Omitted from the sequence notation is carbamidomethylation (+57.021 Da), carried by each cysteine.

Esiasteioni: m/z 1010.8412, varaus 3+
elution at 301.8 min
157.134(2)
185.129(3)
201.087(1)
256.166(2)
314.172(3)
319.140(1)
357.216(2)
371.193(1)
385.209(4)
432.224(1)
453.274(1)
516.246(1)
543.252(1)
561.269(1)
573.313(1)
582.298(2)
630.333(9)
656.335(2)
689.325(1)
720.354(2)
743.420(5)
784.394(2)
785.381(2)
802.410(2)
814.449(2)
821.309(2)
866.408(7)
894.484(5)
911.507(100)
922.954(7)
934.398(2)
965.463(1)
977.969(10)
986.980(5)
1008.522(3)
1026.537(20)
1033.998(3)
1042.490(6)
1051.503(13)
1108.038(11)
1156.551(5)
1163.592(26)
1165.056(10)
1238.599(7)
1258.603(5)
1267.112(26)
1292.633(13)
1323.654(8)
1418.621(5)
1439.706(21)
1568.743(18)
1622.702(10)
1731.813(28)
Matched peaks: 573.313 y6, 630.333 y7 +G, 743.420 y8 +L, 814.449 y9 +A, 911.507 y10 +P, 1026.537 y11 +D, 1163.592 y12 +H, 582.298 y12^2, 1292.633 y13 +E, 1439.706 y14 +F, 720.354 y14^2, 1568.743 y15 +E, 1731.813 y16 +Y, 866.408 y16^2, 922.954 y17^2 +L, 986.980 y18^2 +Q, 1051.503 y19^2 +E, 1108.038 y20^2 +L, 1165.056 y21^2 +N, 1238.599 y22^2 +F, 1267.112 y23^2 +G, 1323.654 y24^2 +L, 185.129 b2 +AL, 256.166 b3 +A, 385.209 b4 +E, 894.484 y10-NH3, 1008.522 y11-H2O, 977.969 y18-H2O^2, 1042.490 y19-H2O^2, 1156.551 y21-NH3^2, 1258.603 y23-NH3^2, 157.134 a2, 357.216 a4, 201.087 AE internal, 314.172 LAE internal, 319.140 GFN internal, 371.193 LEQ internal, 432.224 LGFN internal
Best match: ALAELGFNLEQLYEFEHDPALGNGGLGR
Assignment confidence: firm
Calculated monoisotopic mass: 3029.4883 Da; Mass error: +4.4 ppm; Matched intensity: 91%; Bonds covered: 21 of 27; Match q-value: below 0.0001; From protein: Alpha-1,4 glucan phosphorylase (BN1205_094750, A0A125YFU7); Taxon: Toxoplasma gondii; Observed mass: 3029.502 Da

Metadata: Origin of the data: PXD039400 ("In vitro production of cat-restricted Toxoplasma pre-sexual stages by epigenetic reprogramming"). Species in the dataset: Homo sapiens and Toxoplasma gondii RH. Conditions of this sample: strain: RH AP2XII-1 mAID / AP2XI-2 mAID; material: infected human foreskin fibroblast cells; genotype: AP2XII-1 and AP2XI-2 conditional double knockdown (auxin-inducible degron); treatment: indole-3-acetic acid (AP2 depletion); time: 48 h; medium: DMEM with 10% fetal bovine serum. Protease: trypsin. Data were collected on Q Exactive HF.